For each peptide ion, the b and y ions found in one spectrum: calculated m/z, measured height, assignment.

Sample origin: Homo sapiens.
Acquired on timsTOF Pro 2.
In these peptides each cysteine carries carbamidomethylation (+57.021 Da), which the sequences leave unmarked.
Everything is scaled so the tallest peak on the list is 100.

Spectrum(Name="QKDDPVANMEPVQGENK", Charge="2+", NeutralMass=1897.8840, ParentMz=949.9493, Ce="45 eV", mz=np.array([372.188, 447.220, 487.215, 575.278, 771.400, 999.456, 1216.563, 1452.679]), intensity=np.array([90, 73, 100, 72, 28, 57, 47, 68]), assignment=["b(3)", "y(4)", "b(4)", "y(5)", "y(7)", "b(9)", "y(11)", "b(13)"])

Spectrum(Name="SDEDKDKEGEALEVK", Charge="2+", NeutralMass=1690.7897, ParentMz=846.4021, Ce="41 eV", mz=np.array([246.181, 375.224, 447.136, 488.308, 559.345, 575.231, 688.388, 690.258, 745.409, 818.353, 874.452, 947.395, 1002.547, 1004.417, 1117.573, 1133.459, 1204.496, 1245.668, 1317.580, 1360.695, 1446.623, 1545.692]), intensity=np.array([64, 100, 61, 82, 95, 43, 49, 82, 55, 58, 84, 76, 54, 56, 32, 99, 66, 61, 59, 55, 68, 17]), assignment=["y(2)", "y(3)", "b(4)", "y(4)", "y(5)", "b(5)", "y(6)", "b(6)", "y(7)", "b(7)", "y(8)", "b(8)", "y(9)", "b(9)", "y(10)", "b(10)", "b(11)", "y(11)", "b(12)", "y(12)", "b(13)", "b(14)"])

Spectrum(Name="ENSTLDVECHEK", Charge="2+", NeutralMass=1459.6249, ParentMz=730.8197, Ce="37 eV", mz=np.array([244.093, 413.214, 702.288, 801.356, 916.383, 1029.467, 1185.484, 1217.547]), intensity=np.array([50, 90, 78, 57, 63, 100, 52, 84]), assignment=["b(2)", "y(3)", "y(5)", "y(6)", "y(7)", "y(8)", "b(10)", "y(10)"])

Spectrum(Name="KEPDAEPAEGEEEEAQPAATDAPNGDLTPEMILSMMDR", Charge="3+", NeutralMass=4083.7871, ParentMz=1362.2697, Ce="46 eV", mz=np.array([290.146, 670.304, 706.297, 865.427, 910.423, 945.942, 996.468, 1040.453, 1089.497, 1097.967, 1133.485, 1173.542, 1222.563, 1402.133, 1551.722, 1559.686, 1608.743]), intensity=np.array([59, 60, 82, 42, 56, 87, 37, 58, 42, 14, 51, 100, 63, 59, 13, 80, 38]), assignment=["y(2)", "b(6)", "b(13)++", "y(7)", "y(16)++", "y(17)++", "y(8)", "b(20)++", "y(20)++", "b(21)++", "b(22)++", "y(22)++", "y(10)", "y(26)++", "y(13)", "y(29)++", "y(14)"])

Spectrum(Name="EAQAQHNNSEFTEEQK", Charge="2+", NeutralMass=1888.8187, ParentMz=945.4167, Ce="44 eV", mz=np.array([275.171, 329.146, 400.183, 404.214, 533.257, 634.304, 665.300, 779.343, 781.373, 893.386, 1109.461, 1111.490, 1225.533, 1256.529, 1486.619, 1615.662]), intensity=np.array([68, 59, 77, 70, 56, 100, 13, 62, 28, 57, 62, 46, 46, 90, 64, 19]), assignment=["y(2)", "b(3)", "b(4)", "y(3)", "y(4)", "y(5)", "b(6)", "b(7)", "y(6)", "b(8)", "b(10)", "y(9)", "y(10)", "b(11)", "b(13)", "b(14)"])

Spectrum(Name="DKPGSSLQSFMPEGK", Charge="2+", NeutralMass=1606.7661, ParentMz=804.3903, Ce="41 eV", mz=np.array([333.177, 341.182, 430.230, 485.235, 561.270, 572.267, 708.339, 795.371, 813.410, 923.429, 1036.513, 1047.510, 1123.545, 1178.551, 1267.599, 1364.651, 1404.646]), intensity=np.array([66, 11, 100, 28, 33, 41, 53, 48, 42, 63, 38, 29, 38, 37, 33, 51, 28]), assignment=["y(3)", "b(3)", "y(4)", "b(5)", "y(5)", "b(6)", "y(6)", "y(7)", "b(8)", "y(8)", "y(9)", "b(10)", "y(10)", "b(11)", "y(12)", "y(13)", "b(13)"])

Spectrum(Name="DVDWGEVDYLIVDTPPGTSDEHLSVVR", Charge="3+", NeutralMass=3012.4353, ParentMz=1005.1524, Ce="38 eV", mz=np.array([516.209, 573.230, 573.372, 648.831, 697.357, 702.273, 747.881, 801.341, 854.929, 911.471, 916.368, 1049.544, 1079.432, 1107.058, 1156.592, 1249.624, 1305.600, 1342.664, 1494.755]), intensity=np.array([52, 72, 65, 54, 100, 72, 61, 33, 85, 83, 35, 100, 17, 62, 79, 75, 16, 46, 47]), assignment=["b(4)", "b(5)", "y(5)", "y(12)++", "y(13)++", "b(6)", "y(14)++", "b(7)", "y(16)++", "y(17)++", "b(8)", "y(19)++", "b(9)", "y(20)++", "y(21)++", "y(23)++", "b(11)", "y(24)++", "y(14)"])

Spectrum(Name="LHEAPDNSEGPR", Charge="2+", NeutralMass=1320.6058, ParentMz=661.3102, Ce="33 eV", mz=np.array([251.150, 380.193, 451.230, 659.311, 871.390, 942.428, 1071.470, 1208.529]), intensity=np.array([67, 70, 31, 66, 100, 80, 49, 33]), assignment=["b(2)", "b(3)", "b(4)", "y(6)", "y(8)", "y(9)", "y(10)", "y(11)"])

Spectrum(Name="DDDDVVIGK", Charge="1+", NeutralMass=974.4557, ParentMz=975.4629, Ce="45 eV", mz=np.array([317.218, 461.115, 560.183, 659.252, 772.336, 860.436]), intensity=np.array([52, 73, 82, 76, 64, 100]), assignment=["y(3)", "b(4)", "b(5)", "b(6)", "b(7)", "y(8)"])

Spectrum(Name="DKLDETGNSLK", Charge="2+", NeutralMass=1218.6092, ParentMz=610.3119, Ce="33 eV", mz=np.array([244.129, 347.229, 357.213, 461.272, 472.240, 518.293, 601.283, 619.341, 702.330, 748.384, 759.352, 863.411, 873.395, 960.427, 976.495, 1073.511]), intensity=np.array([24, 74, 57, 25, 38, 39, 42, 54, 24, 60, 23, 90, 86, 43, 100, 36]), assignment=["b(2)", "y(3)", "b(3)", "y(4)", "b(4)", "y(5)", "b(5)", "y(6)", "b(6)", "y(7)", "b(7)", "y(8)", "b(8)", "b(9)", "y(9)", "b(10)"])

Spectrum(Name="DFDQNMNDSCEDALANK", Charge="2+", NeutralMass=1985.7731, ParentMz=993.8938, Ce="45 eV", mz=np.array([332.193, 445.277, 506.188, 516.314, 620.231, 631.341, 751.272, 760.384, 920.414, 1007.446, 1067.373, 1122.473, 1227.404, 1236.516]), intensity=np.array([73, 56, 100, 70, 17, 39, 83, 23, 40, 71, 37, 55, 87, 34]), assignment=["y(3)", "y(4)", "b(4)", "y(5)", "b(5)", "y(6)", "b(6)", "y(7)", "y(8)", "y(9)", "b(9)", "y(10)", "b(10)", "y(11)"])